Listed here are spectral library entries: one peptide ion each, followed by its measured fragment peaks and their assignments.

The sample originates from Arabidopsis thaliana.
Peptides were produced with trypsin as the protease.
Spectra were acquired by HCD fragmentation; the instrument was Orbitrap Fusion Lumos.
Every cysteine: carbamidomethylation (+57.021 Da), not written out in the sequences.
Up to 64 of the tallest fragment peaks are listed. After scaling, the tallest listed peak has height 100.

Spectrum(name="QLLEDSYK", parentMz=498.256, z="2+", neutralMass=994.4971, masses=[101.071,102.055,110.071,120.080,127.050,129.102,130.086,133.060,136.075,145.060,147.112,157.133,173.055,173.128,175.118,183.149,185.164,196.144,197.128,199.107,201.123,204.134,214.155,215.138,224.139,225.123,242.149,243.134,246.181,249.159,255.109,268.143,293.113,310.176,359.265,397.208,406.197,481.218,485.282,488.308,489.249,492.291,511.335,512.235,517.274,565.801,581.292,593.306,623.268,641.278,650.321,651.369,664.372,668.328,697.399,698.399,699.404,747.413,754.362,766.406,796.455,812.414,813.401,823.419], heights=[20,18,22,23,43,86,35,25,100,26,70,16,39,29,33,9,9,27,45,10,20,11,29,12,20,8,12,15,17,25,14,9,11,16,12,27,10,29,10,11,73,9,11,37,8,24,16,34,18,63,10,27,10,19,9,10,11,24,65,11,8,13,10,32], assignment=["a1","Imm-E","","","","y1-H2O","y1-NH3","","Imm-Y","","y1","","","","","","","","","","","","a2","int LE-CO","b2-H2O","b2-NH3","b2","int LE","","","","","","y2","","y3","","","","","precursor-H2O++","","","y4","","","b5-H2O","","y5-H2O","y5","","","","b6-H2O","","","","","y6","","","","",""])
Confidence: almost certain

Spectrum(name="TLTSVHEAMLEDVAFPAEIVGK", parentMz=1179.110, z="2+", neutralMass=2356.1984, masses=[169.098,187.145,204.135,215.140,267.110,270.146,298.141,303.204,367.199,383.230,385.209,411.226,416.289,445.210,484.276,502.284,510.295,545.331,611.354,621.338,639.349,655.307,660.233,664.317,713.422,713.851,740.384,749.371,750.381,768.392,821.417,826.346,830.384,839.430,856.356,860.491,925.417,928.469,931.529,970.470,996.452,1030.595,1083.555,1135.575,1143.519,1145.622,1157.095,1161.556,1170.089,1212.592,1274.664,1327.623,1387.745,1426.692,1479.719,1497.727,1518.787,1526.804,1589.825,1616.800,1626.783,1644.795,1718.866,1855.926], heights=[16,11,36,17,11,10,64,37,8,17,15,40,21,12,12,24,18,14,12,8,27,8,12,26,100,10,12,8,11,43,9,9,9,45,8,28,9,12,18,40,13,11,30,12,16,11,9,19,9,26,14,50,14,37,8,60,12,14,18,9,8,51,11,14], assignment=["int PA","a2","y2","b2","int HE","","int PAE","y3","","","b4-H2O","int PAEI","y4","int EAML","b5-H2O","b5","int PAEIV","y5","a6","b6-H2O","b6","b12-H2O++","","b12++","y7","b13++","","b14++","b7-H2O","b7","b8-H2O","","","b8","","y8","","y17++","y9","b9","","y10","b10","","","y11","","","","b11","y12","b12","y13","b13","b14-H2O","b14","y14","","y15","a15","b15-H2O","b15","y16","y17"])
Confidence: almost certain

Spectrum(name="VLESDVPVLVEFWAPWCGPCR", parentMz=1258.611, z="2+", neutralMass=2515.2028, masses=[169.134,175.119,178.351,185.165,197.129,208.204,208.315,213.160,243.134,267.207,296.197,302.135,310.213,314.099,332.110,342.203,381.287,385.173,401.205,403.183,409.282,413.168,427.183,431.178,432.199,445.193,489.225,498.257,499.244,508.243,512.239,514.289,516.268,526.253,530.247,538.325,544.263,598.312,615.335,625.323,632.232,641.313,643.332,649.256,685.396,740.385,839.454,853.470,871.475,915.363,932.390,942.512,952.538,986.401,1003.427,1189.507,1336.573,1447.608,1465.617,1564.687,1677.769,1776.850,1777.832,1873.889], heights=[9,3,11,15,15,3,4,20,8,4,3,13,20,9,14,13,5,6,8,5,15,8,4,11,5,13,14,5,4,6,4,6,6,13,9,13,34,8,7,7,3,4,13,8,7,7,6,5,4,12,100,6,5,5,50,34,33,4,46,30,21,5,5,86], assignment=["int VP-CO","y1","","a2","int VP","","","b2","int LE","","int VPV","int SDV","int PVL","int ESD-H2O","int ESD","b3","","","","","int VPVL","","","int ESDV","y3","int LESD","y4","","","","","","a5","b5-H2O","","int PVLVE","b5","","a6","b6-H2O","y5-NH3","","b6","y5","int PVLVEF","b7","b8","","","y7-NH3","y7","","b9","y8-NH3","y8","y9","y10","y11-H2O","y11","y12","y13","y14","","y15"])
Confidence: almost certain

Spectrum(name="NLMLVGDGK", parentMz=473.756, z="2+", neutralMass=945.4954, masses=[101.071,104.053,110.071,120.081,129.102,130.087,136.076,143.118,147.113,149.319,155.118,157.097,157.134,159.092,166.087,169.134,171.113,173.129,175.119,181.097,183.113,185.165,186.124,187.144,197.129,199.181,200.140,201.124,204.135,209.092,215.139,217.137,227.103,228.135,242.150,245.132,249.160,272.170,303.175,310.141,319.164,357.142,359.175,376.183,395.696,399.210,456.218,457.236,465.233,512.295,532.309,588.335,603.346,605.341,617.341,618.342,627.322,645.394,719.376,731.421,763.375,777.380,790.385,842.445], heights=[8,19,16,43,94,12,75,34,24,7,13,34,8,12,11,7,11,8,35,7,22,8,7,66,8,10,100,8,30,6,30,17,11,39,28,13,14,7,8,10,7,9,17,35,8,25,9,8,7,33,7,41,6,49,9,13,51,8,72,17,7,18,61,12], assignment=["","Imm-M","","","y1-H2O","y1-NH3","","","y1","","","","","","","","","","","","","","y2-H2O","","","","a2","","y2","","","","","b2","","","","","","","y3","","b3","y4","","","","","","","","y6","","","","","","","y7","","","","",""])
Confidence: almost certain

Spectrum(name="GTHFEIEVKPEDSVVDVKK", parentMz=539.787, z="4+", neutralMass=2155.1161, masses=[169.134,173.129,178.347,185.165,197.128,201.123,213.160,217.135,219.150,226.156,240.135,244.166,247.144,275.208,294.690,295.130,342.131,372.261,374.277,407.237,408.718,466.224,489.304,528.252,530.308,531.267,557.260,558.299,572.248,586.286,588.373,604.279,615.358,656.318,667.822,685.336,687.409,691.835,702.395,708.354,714.336,723.335,724.360,726.348,735.345,751.927,757.379,762.348,785.372,799.410,800.481,813.451,814.442,816.423,819.478,820.480,830.477,831.478,834.390,887.521,913.446,932.441,1000.602,1128.655], heights=[12,16,12,84,13,10,31,11,39,11,32,13,11,19,25,37,21,47,22,17,14,22,54,16,36,20,11,13,18,13,77,24,12,23,12,16,34,21,81,14,22,20,19,28,49,14,18,14,100,16,13,12,17,17,17,66,12,28,15,50,30,26,25,14], assignment=["","","","","","","","","","","","","","y2","y5++","","int PED","","y3","","","","y4","","","","","y10++","b5","","y5","","","","","b6","","b12++","","","","","","b13-H2O++","b13++","","","","","","","","","","","","","","","","b8","","",""])
Confidence: almost certain